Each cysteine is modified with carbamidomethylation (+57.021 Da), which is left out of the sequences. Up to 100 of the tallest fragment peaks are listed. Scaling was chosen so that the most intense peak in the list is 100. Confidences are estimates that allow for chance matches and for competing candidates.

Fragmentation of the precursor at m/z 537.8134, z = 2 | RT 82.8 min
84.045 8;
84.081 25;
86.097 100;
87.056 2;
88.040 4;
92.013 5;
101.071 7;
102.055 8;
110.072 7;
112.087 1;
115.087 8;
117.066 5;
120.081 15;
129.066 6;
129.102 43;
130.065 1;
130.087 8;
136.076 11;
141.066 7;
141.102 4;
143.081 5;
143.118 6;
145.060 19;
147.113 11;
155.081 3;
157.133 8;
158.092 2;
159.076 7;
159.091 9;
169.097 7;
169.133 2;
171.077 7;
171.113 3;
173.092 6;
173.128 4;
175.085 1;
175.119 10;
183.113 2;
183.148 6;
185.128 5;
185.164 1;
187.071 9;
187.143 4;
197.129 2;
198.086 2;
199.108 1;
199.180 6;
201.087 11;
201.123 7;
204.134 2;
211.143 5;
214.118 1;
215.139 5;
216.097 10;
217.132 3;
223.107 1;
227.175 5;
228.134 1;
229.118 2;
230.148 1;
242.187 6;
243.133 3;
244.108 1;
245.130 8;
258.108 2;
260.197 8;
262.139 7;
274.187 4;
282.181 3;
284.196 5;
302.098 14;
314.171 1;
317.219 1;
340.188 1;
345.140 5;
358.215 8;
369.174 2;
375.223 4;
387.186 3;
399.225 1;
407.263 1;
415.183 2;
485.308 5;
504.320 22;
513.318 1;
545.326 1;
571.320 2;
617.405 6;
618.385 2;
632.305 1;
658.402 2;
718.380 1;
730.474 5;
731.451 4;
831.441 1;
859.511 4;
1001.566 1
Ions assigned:
147.113: y1 +K
260.197: y2 +L
407.263: y3 +F
504.320: y4 +P
617.405: y5 +I
145.060: b2 +SG
216.097: b3 +A
345.140: b4 +E
129.102: y1-H2O
130.087: y1-NH3
242.187: y2-H2O
198.086: b3-H2O
117.066: a2
258.108: int(GAE)
314.171: int(AEI)
358.215: int(IPF)
84.045: imm. E-H2O
84.081: imm. K-NH3
86.097: imm. L/I
102.055: imm. E
120.081: imm. F
What it could be:
1) SGAEIIPFLK (0.99)
Mods: none
Theoretical neutral mass: 1073.6121 Da
Precursor error: +0.1 ppm
Matched intensity: 50%
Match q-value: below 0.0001
Precursor neutral mass: 1073.612 Da
Stretches of unproven order: S1-G2

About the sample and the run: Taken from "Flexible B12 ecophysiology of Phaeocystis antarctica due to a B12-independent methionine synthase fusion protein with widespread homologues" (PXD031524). In terms of species, the sample is from Phaeocystis antarctica. Proteins were subjected to digestion with trypsin. Source instrument: Q Exactive.